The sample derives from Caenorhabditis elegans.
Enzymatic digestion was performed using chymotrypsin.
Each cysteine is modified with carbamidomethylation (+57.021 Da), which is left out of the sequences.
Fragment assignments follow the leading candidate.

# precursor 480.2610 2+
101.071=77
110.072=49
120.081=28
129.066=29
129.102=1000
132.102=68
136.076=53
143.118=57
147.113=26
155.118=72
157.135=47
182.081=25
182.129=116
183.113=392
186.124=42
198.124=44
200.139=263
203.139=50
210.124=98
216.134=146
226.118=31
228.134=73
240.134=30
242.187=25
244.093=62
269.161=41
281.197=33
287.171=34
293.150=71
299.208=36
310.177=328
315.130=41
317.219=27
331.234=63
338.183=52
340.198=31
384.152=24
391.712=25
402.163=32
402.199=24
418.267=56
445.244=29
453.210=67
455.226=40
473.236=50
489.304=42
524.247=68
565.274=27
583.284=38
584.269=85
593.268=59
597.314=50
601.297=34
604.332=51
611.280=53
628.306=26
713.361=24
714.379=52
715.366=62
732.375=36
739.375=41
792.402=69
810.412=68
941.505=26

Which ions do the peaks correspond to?
| m/z | ion |
|---|---|
| 101.071 | a1 |
| 132.102 | y1 |
| 200.139 | a2 |
| 203.139 | y2 |
| 210.124 | b2-H2O |
| 228.134 | b2 |
| 269.161 | internal-ASK-H2O |
| 287.171 | internal-ASK |
| 315.130 | internal-QDA |
| 331.234 | y3 |
| 338.183 | b3-H2O |
| 402.163 | internal-QDAS |
| 402.199 | internal-DASK |
| 418.267 | y4 |
| 453.210 | b4-H2O |
| 489.304 | y5 |
| 524.247 | b5-H2O |
| 604.332 | y6 |
| 611.280 | b6-H2O |
| 714.379 | y7-H2O |
| 715.366 | y7-NH3 |
| 739.375 | b7-H2O |
| 810.412 | b8-H2O |

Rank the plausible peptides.
QVQDASKAI [99%]

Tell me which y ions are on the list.
y1, y2, y3, y4, y5 and y6.